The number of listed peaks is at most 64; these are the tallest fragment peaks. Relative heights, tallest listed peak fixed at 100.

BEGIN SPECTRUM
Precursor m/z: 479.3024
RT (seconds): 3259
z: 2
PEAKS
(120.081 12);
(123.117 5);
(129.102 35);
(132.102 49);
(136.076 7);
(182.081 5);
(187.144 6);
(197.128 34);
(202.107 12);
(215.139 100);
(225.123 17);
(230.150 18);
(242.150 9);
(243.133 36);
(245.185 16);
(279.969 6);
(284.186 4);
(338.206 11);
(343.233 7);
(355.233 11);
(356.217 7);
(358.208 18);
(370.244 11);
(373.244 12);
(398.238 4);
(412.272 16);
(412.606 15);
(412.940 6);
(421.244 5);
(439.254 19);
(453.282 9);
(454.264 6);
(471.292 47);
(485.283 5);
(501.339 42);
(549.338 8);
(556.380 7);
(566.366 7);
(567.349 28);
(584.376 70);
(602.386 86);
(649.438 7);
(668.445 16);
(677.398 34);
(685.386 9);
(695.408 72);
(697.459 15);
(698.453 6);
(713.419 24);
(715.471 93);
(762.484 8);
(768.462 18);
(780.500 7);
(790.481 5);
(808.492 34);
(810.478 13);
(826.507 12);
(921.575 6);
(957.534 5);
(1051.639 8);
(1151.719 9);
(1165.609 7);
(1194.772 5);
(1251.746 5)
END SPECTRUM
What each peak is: 132.102 -> y1 +L, 245.185 -> y2 +L, 373.244 -> y3 +Q, 501.339 -> y4 +K, 602.386 -> y5 +T, 715.471 -> y6 +L, 243.133 -> b2 +EL, 356.217 -> b3 +L, 713.419 -> b6 +TKQ, 826.507 -> b7 +L, 355.233 -> y3-H2O, 584.376 -> y5-H2O, 697.459 -> y6-H2O, 225.123 -> b2-H2O, 338.206 -> b3-H2O, 439.254 -> b4-H2O, 567.349 -> b5-H2O, 695.408 -> b6-H2O, 808.492 -> b7-H2O, 215.139 -> a2, 230.150 -> internal TK, 242.150 -> internal QL, 343.233 -> internal LTK, 358.208 -> internal TKQ, 370.244 -> internal KQL, 471.292 -> internal LTKQ
First choice: ELLTKQLL - 0.99
Molecular formula: C44H80N10O13; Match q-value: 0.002; Source protein: BAG family molecular chaperone regulator 5 (BAG5, Q9UL15); Position in protein: 400-407; Organism: Homo sapiens; Measured neutral mass: 956.590 Da

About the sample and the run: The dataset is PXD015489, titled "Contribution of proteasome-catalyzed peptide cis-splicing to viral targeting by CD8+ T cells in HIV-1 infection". The sample was taken from Homo sapiens. The sample: strain: C8166; material: T cell line cells; treatment: uninfected; extract: HLA class I-bound peptides (W6/32 immunoprecipitation). Note that the peptides were measured with no protease digestion. The instrument was Orbitrap Fusion Lumos.